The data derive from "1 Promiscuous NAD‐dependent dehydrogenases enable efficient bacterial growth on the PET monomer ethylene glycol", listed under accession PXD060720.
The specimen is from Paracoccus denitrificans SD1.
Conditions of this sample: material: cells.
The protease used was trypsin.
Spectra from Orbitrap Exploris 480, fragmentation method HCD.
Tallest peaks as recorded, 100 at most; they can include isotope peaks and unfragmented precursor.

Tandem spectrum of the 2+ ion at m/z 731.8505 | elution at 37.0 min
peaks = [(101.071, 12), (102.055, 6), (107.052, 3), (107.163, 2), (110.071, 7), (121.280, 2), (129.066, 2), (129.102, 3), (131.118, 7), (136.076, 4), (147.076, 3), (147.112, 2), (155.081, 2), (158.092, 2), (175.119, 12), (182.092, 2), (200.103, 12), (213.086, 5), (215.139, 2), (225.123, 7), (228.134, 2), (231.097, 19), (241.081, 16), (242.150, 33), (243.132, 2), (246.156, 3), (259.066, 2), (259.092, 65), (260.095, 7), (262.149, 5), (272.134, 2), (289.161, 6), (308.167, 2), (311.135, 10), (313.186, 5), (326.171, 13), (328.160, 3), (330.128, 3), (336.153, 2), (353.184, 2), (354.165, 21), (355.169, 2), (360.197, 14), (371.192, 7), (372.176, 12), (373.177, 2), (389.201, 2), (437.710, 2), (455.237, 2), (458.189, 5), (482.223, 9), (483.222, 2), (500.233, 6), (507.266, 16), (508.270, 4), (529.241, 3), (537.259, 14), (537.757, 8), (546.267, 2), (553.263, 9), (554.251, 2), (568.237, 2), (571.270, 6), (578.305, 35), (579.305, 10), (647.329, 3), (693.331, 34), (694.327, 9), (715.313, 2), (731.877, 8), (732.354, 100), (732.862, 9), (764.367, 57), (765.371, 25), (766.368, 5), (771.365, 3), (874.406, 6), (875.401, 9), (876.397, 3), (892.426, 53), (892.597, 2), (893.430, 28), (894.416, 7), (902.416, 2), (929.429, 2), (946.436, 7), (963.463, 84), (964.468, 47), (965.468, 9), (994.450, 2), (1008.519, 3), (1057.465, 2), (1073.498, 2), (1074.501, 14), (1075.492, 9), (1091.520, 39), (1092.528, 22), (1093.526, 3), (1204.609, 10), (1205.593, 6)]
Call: EEIQAQADAFANR, 0.99
Calculated monoisotopic mass: 1461.6848 Da; Matched intensity: 75%; Cleavages seen: 11 of 12; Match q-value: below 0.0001; From protein: Phage tail protein (Pden_1996, A1B3J4); Protein positions: 213-225; Protein's organism: Paracoccus denitrificans; Neutral mass: 1461.686 Da; Order not fixed by the main ion series: none
Fragment annotation:
101.071 immonium Q
102.055 a1
158.092 y1-17
175.119 y1
200.103 QA internal
215.139 EI-28 internal
225.123 EI-18 internal
231.097 a2
241.081 b2-18
242.150 IQ internal
243.132 EI internal
259.092 b2
260.095 b2 13C
272.134 y2-17
289.161 y2
313.186 IQA internal
328.160 QAQ internal
353.184 EIQ-18 internal
354.165 b3-18
355.169 b3-18 13C
360.197 y3
371.192 EIQ internal
372.176 b3
373.177 b3 13C
437.710 y8-18(2+)
482.223 b4-18
483.222 b4-18 13C
500.233 b4
507.266 y4
508.270 y4 13C
537.259 y10-18(2+)
537.757 y10-18(2+) 13C
546.267 y10(2+)
553.263 b5-18
571.270 b5
578.305 y5
579.305 y5 13C
693.331 y6
764.367 y7
765.371 y7 13C
766.368 y7 13C2
875.401 y8-17
892.426 y8
893.430 y8 13C
946.436 y9-17
963.463 y9
964.468 y9 13C
965.468 y9 13C2
1074.501 y10-17
1091.520 y10
1092.528 y10 13C
1093.526 y10 13C2
1204.609 y11